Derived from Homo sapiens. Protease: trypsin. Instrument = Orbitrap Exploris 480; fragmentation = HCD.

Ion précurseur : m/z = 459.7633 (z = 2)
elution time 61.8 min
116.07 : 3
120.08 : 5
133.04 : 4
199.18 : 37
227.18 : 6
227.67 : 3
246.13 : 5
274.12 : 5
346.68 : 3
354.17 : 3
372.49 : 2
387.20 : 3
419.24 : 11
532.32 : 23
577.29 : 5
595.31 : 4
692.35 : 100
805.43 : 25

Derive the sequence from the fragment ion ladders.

The precursor has m/z 459.7633 and charge 2+, which gives a neutral mass of 917.512 Da.

Start at 19.018 (water plus a proton) and follow the y series from the C-terminus:
y1 116.07: +97.05 = P
y3 419.24: +303.17 = tentatively F + R, order unknown
y4 532.32: +113.08 = L/I
y5 692.35: +160.03 = C(+57.02)
y6 805.43: +113.08 = L/I
From the last y ion to the intact peptide (MH+): 113.09 = L/I

The b series goes from the N-terminus, and its starting value is a proton (1.007):
b2 227.18: +226.17 = a gap consistent with L/I + L/I
b3 387.20: +160.02 = C(+57.02)

From these steps alone: LLC(cam)L<gap 303.17>P. Mass does not tell L from I, so L stands for either.

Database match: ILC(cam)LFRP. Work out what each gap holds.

Gap 303.17 -> FR (303.170)
Its calculated mass is 917.516 Da, and the precursor gives 917.512.

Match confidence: very strong
Annotated peaks: 116.07 (y1) | 120.08 (F immonium) | 133.04 (C(cam) immonium) | 199.18 (a2) | 227.18 (b2) | 246.13 (int LC(cam)-CO) | 274.12 (int LC(cam)) | 346.68 (y5++) | 387.20 (b3) | 419.24 (y3) | 532.32 (y4) | 577.29 (int C(cam)LFR) | 692.35 (y5) | 805.43 (y6)